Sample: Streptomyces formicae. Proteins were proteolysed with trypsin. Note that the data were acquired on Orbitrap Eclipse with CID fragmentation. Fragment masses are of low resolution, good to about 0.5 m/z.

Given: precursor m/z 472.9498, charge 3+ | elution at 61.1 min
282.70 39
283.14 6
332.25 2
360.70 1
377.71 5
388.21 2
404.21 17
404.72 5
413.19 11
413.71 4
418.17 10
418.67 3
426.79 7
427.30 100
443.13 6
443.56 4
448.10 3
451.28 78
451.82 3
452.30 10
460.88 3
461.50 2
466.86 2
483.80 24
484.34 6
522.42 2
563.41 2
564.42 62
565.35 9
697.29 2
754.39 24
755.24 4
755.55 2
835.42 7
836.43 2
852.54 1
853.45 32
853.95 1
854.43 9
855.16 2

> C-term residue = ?
Lysine [K].

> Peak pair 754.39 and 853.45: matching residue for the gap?
Taking the difference yields 99.06, in agreement with valine (V), residue mass 99.07.

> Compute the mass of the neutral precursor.
The neutral mass is 1415.828 Da, from (m/z − 1.00728) × 3.

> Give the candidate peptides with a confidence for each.
1. (tmtpro)-NYDGVLK(tmtpro) | 0.99

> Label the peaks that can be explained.
| m/z | ion |
|---|---|
| 282.70 | y2++ |
| 377.71 | b4++ |
| 418.17 | y5++ or b5-H2O++ |
| 427.30 | b5++ |
| 451.28 | y1 |
| 483.80 | b6++ |
| 564.42 | y2 |
| 754.39 | b4 |
| 755.24 | b4 iso1 |
| 853.45 | b5 |

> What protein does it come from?
Fructose-bisphosphate aldolase (KY5_4254, A0A291QCC4), residues 294 to 300 (other genes whose proteins hold it: 1).

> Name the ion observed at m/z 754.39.
m/z 754.39 is b4: the first 4 residues (NYDG), charge 1+.

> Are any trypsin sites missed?
Count: 0.

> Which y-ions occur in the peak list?
y1 and y2.